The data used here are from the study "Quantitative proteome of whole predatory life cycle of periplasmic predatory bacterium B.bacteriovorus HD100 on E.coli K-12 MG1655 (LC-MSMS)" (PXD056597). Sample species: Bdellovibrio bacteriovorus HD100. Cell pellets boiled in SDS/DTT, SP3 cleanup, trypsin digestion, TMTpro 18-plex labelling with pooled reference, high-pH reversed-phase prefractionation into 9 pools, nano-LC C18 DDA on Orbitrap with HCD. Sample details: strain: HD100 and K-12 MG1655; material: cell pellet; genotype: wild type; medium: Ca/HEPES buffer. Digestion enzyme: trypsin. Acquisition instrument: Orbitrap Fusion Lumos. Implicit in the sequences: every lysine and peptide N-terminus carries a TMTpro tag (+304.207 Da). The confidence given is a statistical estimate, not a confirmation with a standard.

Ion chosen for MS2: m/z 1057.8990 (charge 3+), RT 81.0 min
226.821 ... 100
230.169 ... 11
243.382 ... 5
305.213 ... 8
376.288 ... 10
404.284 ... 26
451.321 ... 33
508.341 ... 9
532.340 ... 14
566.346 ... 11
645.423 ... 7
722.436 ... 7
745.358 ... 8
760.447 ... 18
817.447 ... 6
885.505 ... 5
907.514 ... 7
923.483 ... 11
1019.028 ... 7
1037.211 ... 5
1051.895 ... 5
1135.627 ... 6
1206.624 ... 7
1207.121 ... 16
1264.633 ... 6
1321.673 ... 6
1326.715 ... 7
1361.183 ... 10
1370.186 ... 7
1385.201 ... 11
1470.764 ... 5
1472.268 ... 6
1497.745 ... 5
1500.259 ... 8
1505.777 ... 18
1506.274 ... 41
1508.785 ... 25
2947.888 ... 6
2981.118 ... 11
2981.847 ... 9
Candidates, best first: {"VQLDFVEVNERPDLAQEYGVDK": 0.99}
Calculated monoisotopic mass: 3170.6745 Da
Precursor mass error: +0.2 ppm
Cleavages seen: 12 of 21
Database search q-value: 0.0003
Species: Bdellovibrio bacteriovorus
Neutral mass: 3170.675 Da
Peak annotations:
226.821 ... 100 "?"
230.169 ... 11 "?"
243.382 ... 5 "?"
305.213 ... 8 "intact tag"
376.288 ... 10 "a1"
404.284 ... 26 "b1"
451.321 ... 33 "y1"
508.341 ... 9 "?"
532.340 ... 14 "b2"
566.346 ... 11 "y2"
645.423 ... 7 "b3"
722.436 ... 7 "y4"
745.358 ... 8 "?"
760.447 ... 18 "b4"
817.447 ... 6 "b11^2"
885.505 ... 5 "y5"
907.514 ... 7 "b5"
923.483 ... 11 "b13^2"
1019.028 ... 7 "y15^2"
1037.211 ... 5 "?"
1051.895 ... 5 "precursor-H2O^3"
1135.627 ... 6 "b7"
1206.624 ... 7 "y18^2"
1207.121 ... 16 "y18^2 M+1"
1264.633 ... 6 "?"
1321.673 ... 6 "?"
1326.715 ... 7 "y9"
1361.183 ... 10 "b21^2"
1370.186 ... 7 "?"
1385.201 ... 11 "?"
1470.764 ... 5 "?"
1472.268 ... 6 "?"
1497.745 ... 5 "?"
1500.259 ... 8 "?"
1505.777 ... 18 "?"
1506.274 ... 41 "?"
1508.785 ... 25 "?"
2947.888 ... 6 "?"
2981.118 ... 11 "?"
2981.847 ... 9 "?"